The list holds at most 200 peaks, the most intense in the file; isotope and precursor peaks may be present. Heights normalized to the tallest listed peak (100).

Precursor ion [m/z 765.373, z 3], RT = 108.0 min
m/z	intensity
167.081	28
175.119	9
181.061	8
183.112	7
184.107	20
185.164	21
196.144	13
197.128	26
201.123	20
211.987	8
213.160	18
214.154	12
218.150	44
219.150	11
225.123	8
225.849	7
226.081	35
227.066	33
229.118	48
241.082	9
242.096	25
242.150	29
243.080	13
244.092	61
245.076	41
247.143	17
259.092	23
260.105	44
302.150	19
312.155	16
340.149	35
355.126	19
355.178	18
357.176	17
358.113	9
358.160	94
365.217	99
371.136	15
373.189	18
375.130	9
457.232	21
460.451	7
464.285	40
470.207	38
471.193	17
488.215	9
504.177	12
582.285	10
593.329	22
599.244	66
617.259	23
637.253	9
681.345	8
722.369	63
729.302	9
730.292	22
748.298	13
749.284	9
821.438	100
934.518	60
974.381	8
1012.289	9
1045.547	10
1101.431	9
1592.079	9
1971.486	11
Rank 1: QMIDEMQDQLQIVEEVFAK - 0.99
Elemental formula: C99H160N24O34S2; Bonds covered: 12 of 18; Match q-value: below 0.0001; Protein: ATP synthase subunit delta (atpH, A0A0B6A7Z2); Organism: Priestia megaterium; Residues whose order the peaks leave open: Q1-M2, Q7-Q11, A18-K19
Fragment ions: 821.44 (y7); 365.22 (y3); 358.16 (internal IDE); 599.24 (b5-H2O); 722.37 (y6); 244.09 (internal QD); 934.52 (y8); 229.12 (internal ID); 218.15 (y2); 260.11 (b2); 245.08 (internal DE); 464.29 (y4); 470.21 (b4-H2O); 340.15 (internal IDE-H2O); 227.07 (internal DE-H2O); 242.15 (internal QL); 242.10 (b2-H2O); 617.26 (b5); 259.09 (internal EE); 730.29 (b6-H2O); 593.33 (y5); 185.16 (internal IV-CO); 201.12 (y2-NH3); 355.18 (b3-H2O); 373.19 (b3); 213.16 (internal IV); 471.19 (b4-NH3); 247.14 (internal VF); 357.18 (internal DQL); 748.30 (b6); 243.08 (b2-NH3); 504.18 (internal DEMQ); 214.15 (internal QL-CO); 219.15 (internal VF-CO); 1045.55 (y9-NH3); 375.13 (internal MQD); 1101.43 (b9-H2O); 241.08 (internal EE-H2O); 488.22 (b4); 183.11 (y3++)

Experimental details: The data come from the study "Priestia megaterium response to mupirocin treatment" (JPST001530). Material from Priestia megaterium NBRC 15308 = ATCC 14581 was analysed. The study examines the expression of two isoleucyl-tRNA synthetase genes (ileS1, constitutive; ileS2, stress-induced and conferring mupirocin resistance) in Priestia megaterium. Cells were grown under control conditions and with mupirocin, and their proteomes were analysed. Sample details: strain: NBRC 15308 (ATCC 14581). Proteins were cut into peptides with trypsin. Spectrometer: Q Exactive.